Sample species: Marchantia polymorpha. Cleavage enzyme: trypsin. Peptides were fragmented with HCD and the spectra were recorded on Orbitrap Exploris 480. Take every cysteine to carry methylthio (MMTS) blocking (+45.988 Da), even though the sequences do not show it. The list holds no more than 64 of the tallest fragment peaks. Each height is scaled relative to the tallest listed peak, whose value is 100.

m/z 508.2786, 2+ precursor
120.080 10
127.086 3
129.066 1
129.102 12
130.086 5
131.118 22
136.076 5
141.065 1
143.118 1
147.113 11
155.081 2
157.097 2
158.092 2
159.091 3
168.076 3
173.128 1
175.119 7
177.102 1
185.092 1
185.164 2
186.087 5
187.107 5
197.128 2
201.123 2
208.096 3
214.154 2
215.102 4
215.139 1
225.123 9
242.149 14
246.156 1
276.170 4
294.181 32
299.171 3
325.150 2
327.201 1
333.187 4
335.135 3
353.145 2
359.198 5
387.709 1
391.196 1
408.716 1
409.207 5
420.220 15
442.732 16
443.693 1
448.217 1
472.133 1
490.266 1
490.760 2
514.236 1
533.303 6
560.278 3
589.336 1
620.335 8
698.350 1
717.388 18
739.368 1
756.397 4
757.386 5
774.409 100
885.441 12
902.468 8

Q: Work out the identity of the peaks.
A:
127.09 → internal-GP-CO
155.08 → internal-GP
157.10 → internal-PS-CO
158.09 → y1-NH3
173.13 → internal-SL-CO
175.12 → y1
185.09 → internal-PS
186.09 → internal-QG
201.12 → internal-SL
214.15 → a2
225.12 → b2-NH3
242.15 → b2
299.17 → b3
333.19 → y3
359.20 → y7++
387.71 → y8++
420.22 → y4
442.73 → y9-H2O++
533.30 → y5
620.34 → y6
717.39 → y7
756.40 → y8-H2O
757.39 → y8-NH3
774.41 → y8
885.44 → y9-NH3
902.47 → y9

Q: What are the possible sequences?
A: IQGPSLSGTR, probability 0.99